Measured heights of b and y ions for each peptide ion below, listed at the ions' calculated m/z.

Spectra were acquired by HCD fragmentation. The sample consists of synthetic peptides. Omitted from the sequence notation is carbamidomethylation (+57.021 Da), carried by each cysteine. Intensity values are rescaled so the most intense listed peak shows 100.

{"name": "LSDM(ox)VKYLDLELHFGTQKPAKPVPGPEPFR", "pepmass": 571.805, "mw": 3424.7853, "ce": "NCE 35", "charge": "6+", "mz": [419.240,400.208,702.357,799.410,645.336,323.171,175.119,646.362,201.123,548.283,995.531,995.536,210.124,322.187,853.412,562.317,498.269,618.340,662.329,431.243,1081.523,787.400,898.478,541.265,876.468,463.186,1323.650,351.682,664.027,316.150,701.721,597.835,375.213], "h": [100,41,40,36,27,25,23,21,18,18,18,18,9,7,6,5,5,4,4,4,4,4,3,3,3,3,2,2,2,2,2,2,1], "ion": ["y3","y7 2+","y6","y7","y5","y5 2+","y1","y12 2+","b2","y4","y9","y18 2+","y3 2+","y2","b7","y10 2+","y9 2+","y17 3+","b11 2+","y12 3+","b9","b13 2+","y8","b9 2+","b23 3+","b4","b11","y6 2+","y18 3+","b3","y19 3+","y11 2+","y10 3+"]}

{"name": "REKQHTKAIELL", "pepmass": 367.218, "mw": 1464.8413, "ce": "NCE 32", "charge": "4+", "mz": [132.102,490.275,611.339,546.817,340.185,454.757,390.709,414.246,679.363,542.305,286.151,780.411,364.881,908.506,407.895,327.186,445.589,979.543,245.186,271.656,437.254,303.507], "h": [100,74,58,47,38,27,24,22,18,18,10,10,8,7,7,7,5,4,4,3,3,2], "ion": ["y1","b8 2+","b10 2+","b9 2+","b5 2+","b7 2+","b6 2+","b3","b5","b4","b2","b6","b9 3+","b7","b10 3+","b8 3+","b11 3+","b8","y2","b4 2+","y11 3+","b7 3+"]}

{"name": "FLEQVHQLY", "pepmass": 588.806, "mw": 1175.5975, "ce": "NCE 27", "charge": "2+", "mz": [916.452,261.160,560.283,182.081,441.727,787.410,882.447,1029.536,659.351,995.531,390.202,498.269,754.388,295.165,518.261,515.272,423.224,617.329,458.730,377.698,394.208], "h": [100,64,33,30,30,22,22,17,15,15,12,11,8,7,6,6,5,5,3,1,1], "ion": ["y7","b2","y4","y1","b7 2+","y6","b7","y8","y5","b8","b3","b8 2+","b6","y2","b4","y8 2+","y3","b5","y7 2+","b6 2+","y6 2+"]}

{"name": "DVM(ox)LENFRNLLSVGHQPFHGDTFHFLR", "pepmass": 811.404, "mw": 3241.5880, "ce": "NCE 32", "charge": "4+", "mz": [362.138,941.461,1373.675,215.103,687.341,961.160,923.465,992.495,848.411,656.332,1010.172,820.446,565.281,175.119,880.451,568.264,998.003,819.900,624.806,572.330,897.945,1129.554,802.909,793.414,935.467,935.473,751.370,475.222,627.976,565.943,435.271,842.436,1248.604,719.399,546.936,774.398,1135.520,1111.566,410.727,741.380,496.751,288.203,598.966,604.265,681.348,360.203,511.242,638.815,808.390,665.671,724.864,286.669], "h": [100,75,73,71,70,60,57,47,45,45,39,39,38,37,32,27,26,22,22,20,20,20,16,16,15,15,15,14,14,14,13,13,12,12,12,12,11,11,10,8,8,8,7,6,6,6,5,5,5,5,4,3], "ion": ["b3","y16 2+","y11","b2","y11 2+","y24 3+","y23 3+","y8","y14 2+","b17 3+","y25 3+","y6","y9 2+","y1","y22 3+","b9 2+","y17 2+","y13 2+","b10 2+","y4","y15 2+","y9","b14 2+","y20 3+","b16 2+","y7","y12 2+","b4","y16 3+","y14 3+","y3","y21 3+","b10","y5","y13 3+","b13 2+","b9","y19 2+","y6 2+","y19 3+","y8 2+","y2","y15 3+","b5","b11 2+","y5 2+","b8 2+","y10 2+","b21 3+","y17 3+","b12 2+","y4 2+"]}

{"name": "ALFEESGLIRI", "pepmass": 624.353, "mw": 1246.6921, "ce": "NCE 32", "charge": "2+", "mz": [787.467,916.510,1063.578,658.425,185.128,571.393,288.203,332.197,401.287,532.293,514.371,461.239,590.282,847.420,734.336,329.716,1176.662,677.314,132.102], "h": [100,87,76,72,38,31,19,13,12,7,7,5,2,1,1,1,1,1,1], "ion": ["y7","y8","y9","y6","b2","y5","y2","b3","y3","y9 2+","y4","b4","b5","b8","b7","y6 2+","y10","b6","y1"]}